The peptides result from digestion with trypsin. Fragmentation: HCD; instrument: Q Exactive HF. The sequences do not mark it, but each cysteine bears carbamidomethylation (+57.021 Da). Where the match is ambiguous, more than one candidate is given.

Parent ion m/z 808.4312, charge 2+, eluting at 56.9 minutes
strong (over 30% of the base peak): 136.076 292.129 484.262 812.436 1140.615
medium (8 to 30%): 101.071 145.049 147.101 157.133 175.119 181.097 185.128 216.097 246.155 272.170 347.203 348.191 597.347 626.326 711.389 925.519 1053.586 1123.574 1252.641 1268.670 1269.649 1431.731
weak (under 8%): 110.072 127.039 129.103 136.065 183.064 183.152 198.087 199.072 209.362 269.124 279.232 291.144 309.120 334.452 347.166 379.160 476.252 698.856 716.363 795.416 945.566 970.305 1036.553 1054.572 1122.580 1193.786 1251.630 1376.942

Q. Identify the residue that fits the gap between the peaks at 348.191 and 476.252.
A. A difference of 128.061 is observed; it matches glutamine (Q), residue mass 128.059.

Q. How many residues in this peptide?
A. Peptide length = 14 residues.

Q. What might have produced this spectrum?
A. ALYQSQLTNIHTAR - 99%

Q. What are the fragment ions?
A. 101.071 (imm Q); 110.072 (imm H); 136.076 (imm Y); 157.133 (a2); 175.119 (y1); 185.128 (b2); 198.087 (internal-QS-H2O); 216.097 (internal-QS); 246.155 (y2); 292.129 (internal-YQ); 347.203 (y3); 348.191 (b3); 379.160 (internal-YQS); 476.252 (b4); 484.262 (y4); 597.347 (y5); 626.326 (b11-H2O++); 711.389 (y6); 716.363 (y12++); 795.416 (y7-NH3); 812.436 (y7); 925.519 (y8); 1036.553 (y9-NH3); 1053.586 (y9); 1123.574 (y10-NH3); 1140.615 (y10); 1252.641 (b11-NH3); 1268.670 (y11); 1269.649 (b11); 1431.731 (y12)

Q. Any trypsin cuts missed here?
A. No site was missed.

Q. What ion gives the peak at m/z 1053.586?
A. The identity of the m/z 1053.586 peak is y9: the last 9 residues (QLTNIHTAR), charge 1+.

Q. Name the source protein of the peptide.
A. Uncharacterized protein (CHLRE_04g224250v5, A0A2K3DUG8), residues 86 to 99.

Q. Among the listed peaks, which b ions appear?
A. b2, b3, b4 and b11.